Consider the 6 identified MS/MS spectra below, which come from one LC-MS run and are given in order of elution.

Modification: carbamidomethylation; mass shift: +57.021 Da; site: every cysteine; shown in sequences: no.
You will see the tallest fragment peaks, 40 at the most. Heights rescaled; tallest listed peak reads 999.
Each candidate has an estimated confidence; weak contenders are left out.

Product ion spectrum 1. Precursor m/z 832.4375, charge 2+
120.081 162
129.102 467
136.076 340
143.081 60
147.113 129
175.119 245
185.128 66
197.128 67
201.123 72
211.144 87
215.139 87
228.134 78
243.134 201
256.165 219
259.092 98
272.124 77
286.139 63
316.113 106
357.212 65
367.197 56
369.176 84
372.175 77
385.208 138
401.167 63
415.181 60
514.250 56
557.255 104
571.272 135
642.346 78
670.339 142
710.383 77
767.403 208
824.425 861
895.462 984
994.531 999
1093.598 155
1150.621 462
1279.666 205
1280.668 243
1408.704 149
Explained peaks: 175.12 y1 +R, 710.38 y6, 767.40 y7 +G, 824.43 y8 +G, 895.46 y9 +A, 994.53 y10 +V, 1093.60 y11 +V, 1150.62 y12 +G, 1279.67 y13 +E, 1408.70 y14 +E, 143.08 b2 +AA, 256.17 b3 +I, 385.21 b4 +E, 514.25 b5 +E, 571.27 b6 +G, 670.34 b7 +V, 367.20 b4-H2O, 357.21 a4, 642.35 a7, 185.13 int(AI), 215.14 int(IE-CO), 228.13 int(VAG), 243.13 int(IE), 259.09 int(EE), 286.14 int(EGV), 316.11 int(EEG), 372.18 int(IEE), 415.18 int(EEGV), 136.08 Imm-Y, 1280.67 y13 isotope
Peptide call: AAIEEGVVAGGGTTYIR - very high, 99%

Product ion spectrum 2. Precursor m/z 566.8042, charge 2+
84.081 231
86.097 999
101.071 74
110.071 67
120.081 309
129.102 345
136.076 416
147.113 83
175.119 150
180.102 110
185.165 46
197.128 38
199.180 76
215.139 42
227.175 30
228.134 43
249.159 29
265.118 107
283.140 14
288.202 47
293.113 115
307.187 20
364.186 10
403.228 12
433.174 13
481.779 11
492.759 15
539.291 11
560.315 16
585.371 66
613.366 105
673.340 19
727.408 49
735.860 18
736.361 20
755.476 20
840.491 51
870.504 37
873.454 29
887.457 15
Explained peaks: 175.12 y1 +R, 403.23 y3 +ID, 613.37 y5 +PI, 307.19 y5^2+, 727.41 y6 +N, 840.49 y7 +I, 293.11 b2 +YE, 265.12 a2, 199.18 int(II-CO), 227.18 int(II), 228.13 int(IN), 86.10 Imm-L/I, 136.08 Imm-Y
Peptide call: YEINPIIDR - very high, 98%

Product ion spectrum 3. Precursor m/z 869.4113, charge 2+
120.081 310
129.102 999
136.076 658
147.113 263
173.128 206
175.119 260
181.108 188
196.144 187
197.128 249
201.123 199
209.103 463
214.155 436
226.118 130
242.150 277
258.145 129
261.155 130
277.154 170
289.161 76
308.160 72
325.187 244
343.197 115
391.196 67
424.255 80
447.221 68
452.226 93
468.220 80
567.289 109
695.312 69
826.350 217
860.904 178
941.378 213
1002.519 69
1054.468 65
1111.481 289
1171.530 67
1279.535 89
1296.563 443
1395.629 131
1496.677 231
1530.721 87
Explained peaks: 147.11 y1 +K, 261.16 y2 +N, 447.22 y4 +AD, 1171.53 y10, 209.10 b2 +HA, 468.22 b5 +STA, 567.29 b6 +V, 129.10 y1-H2O, 181.11 a2, 120.08 Imm-F, 136.08 Imm-Y
Peptide call: HASTAVIADYFDADNK - high, 90%

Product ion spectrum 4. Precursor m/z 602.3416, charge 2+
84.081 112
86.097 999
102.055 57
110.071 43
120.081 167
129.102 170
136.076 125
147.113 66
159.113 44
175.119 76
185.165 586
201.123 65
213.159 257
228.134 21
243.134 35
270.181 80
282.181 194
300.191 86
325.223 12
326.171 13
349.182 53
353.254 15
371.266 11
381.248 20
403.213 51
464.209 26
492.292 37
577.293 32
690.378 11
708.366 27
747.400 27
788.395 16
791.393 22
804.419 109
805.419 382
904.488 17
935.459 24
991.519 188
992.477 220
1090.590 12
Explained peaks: 175.12 y1 +R, 492.29 y4 +GLF, 708.37 y6 +SE, 805.42 y7 +P, 403.21 y7^2+, 904.49 y8 +V, 991.52 y9 +S, 1090.59 y10 +V, 213.16 b2 +IV, 300.19 b3 +S, 788.40 y7-NH3, 282.18 b3-H2O, 381.25 b4-H2O, 185.17 a2, 86.10 Imm-L/I, 102.06 Imm-E, 120.08 Imm-F
Peptide call: IVSVPSEGLFR - very high, 99%

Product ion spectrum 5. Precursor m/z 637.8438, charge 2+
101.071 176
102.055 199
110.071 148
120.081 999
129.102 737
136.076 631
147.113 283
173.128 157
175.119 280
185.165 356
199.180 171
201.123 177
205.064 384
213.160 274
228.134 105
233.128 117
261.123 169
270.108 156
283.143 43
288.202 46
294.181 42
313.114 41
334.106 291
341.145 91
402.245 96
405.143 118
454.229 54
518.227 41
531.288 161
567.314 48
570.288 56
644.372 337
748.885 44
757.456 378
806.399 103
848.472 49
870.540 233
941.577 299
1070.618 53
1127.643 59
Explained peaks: 175.12 y1 +R, 288.20 y2 +L, 402.25 y3 +N, 531.29 y4 +E, 644.37 y5 +L, 757.46 y6 +L, 870.54 y7 +L, 941.58 y8 +A, 1070.62 y9 +E, 1127.64 y10 +G, 205.06 b2 +M(+15.99)G, 334.11 b3 +E, 405.14 b4 +A, 518.23 b5 +L, 270.11 b3-CH4SO, 341.15 b4-CH4SO, 454.23 b5-CH4SO, 567.31 b6-CH4SO, 102.06 Imm-E
Peptide call: M(+15.99)GEALLLENLR - very high, 99%

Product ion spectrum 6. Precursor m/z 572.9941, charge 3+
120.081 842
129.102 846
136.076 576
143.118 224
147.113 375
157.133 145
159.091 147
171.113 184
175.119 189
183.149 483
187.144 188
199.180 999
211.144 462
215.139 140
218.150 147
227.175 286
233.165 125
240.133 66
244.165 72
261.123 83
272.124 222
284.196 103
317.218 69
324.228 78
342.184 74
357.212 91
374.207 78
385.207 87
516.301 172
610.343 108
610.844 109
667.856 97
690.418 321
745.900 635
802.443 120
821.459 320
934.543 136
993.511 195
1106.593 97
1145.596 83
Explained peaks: 147.11 y1 +K, 218.15 y2 +A, 993.51 y8, 1106.59 y9 +L, 610.34 y10^2+ +L, 667.86 y11^2+ +D, 745.90 y13^2+ +GV, 802.44 y14^2+ +I, 227.18 b2 +II, 284.20 b3 +G, 129.10 y1-H2O, 199.18 a2, 143.12 int(IG-CO), 171.11 int(IG), 187.14 int(LT-CO), 215.14 int(LT), 272.12 int(GVD), 385.21 int(IGVD), 120.08 Imm-F, 610.84 y10^2+ isotope
Peptide call: IIGVDLLTNRFEQAK - very high, 99%

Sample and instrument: Proteins were subjected to digestion with trypsin. Instrument | Q Exactive HF.